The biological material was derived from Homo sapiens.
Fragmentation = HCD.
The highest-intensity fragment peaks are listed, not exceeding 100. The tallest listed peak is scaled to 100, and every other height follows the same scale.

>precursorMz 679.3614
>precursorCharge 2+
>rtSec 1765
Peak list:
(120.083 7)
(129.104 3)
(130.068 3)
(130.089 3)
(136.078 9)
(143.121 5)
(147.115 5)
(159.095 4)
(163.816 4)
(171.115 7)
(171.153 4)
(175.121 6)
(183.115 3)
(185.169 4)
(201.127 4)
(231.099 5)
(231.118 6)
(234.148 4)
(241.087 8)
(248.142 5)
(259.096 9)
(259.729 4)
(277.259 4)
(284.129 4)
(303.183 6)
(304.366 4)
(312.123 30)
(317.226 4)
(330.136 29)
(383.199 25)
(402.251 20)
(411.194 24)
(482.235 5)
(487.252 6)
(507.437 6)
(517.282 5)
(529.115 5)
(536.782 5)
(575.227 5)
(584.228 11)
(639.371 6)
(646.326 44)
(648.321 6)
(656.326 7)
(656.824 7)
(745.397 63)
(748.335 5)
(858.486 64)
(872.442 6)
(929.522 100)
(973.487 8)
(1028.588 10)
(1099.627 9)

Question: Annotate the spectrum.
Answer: 147.115 = y1+, 646.326 = y5+, 745.397 = y6+, 858.486 = y7+, 929.522 = y8+, 1028.588 = y9+, 1099.627 = y10+, 259.096 = b2+, 330.136 = b3+, 241.087 = b2-H2O+, 312.123 = b3-H2O+, 411.194 = b4-H2O+, 231.099 = a2+

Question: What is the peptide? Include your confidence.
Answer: EEAVALVEELQK
Posterior probability: 0.99
Alternative assignments: -

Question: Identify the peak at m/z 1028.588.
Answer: The ion y9+ accounts for m/z 1028.588: the last 9 residues (VALVEELQK), charge 1+.

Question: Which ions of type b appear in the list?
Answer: b2 and b3.

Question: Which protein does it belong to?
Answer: Zinc finger protein 197 (ZNF197, O14709), residues 111 to 122.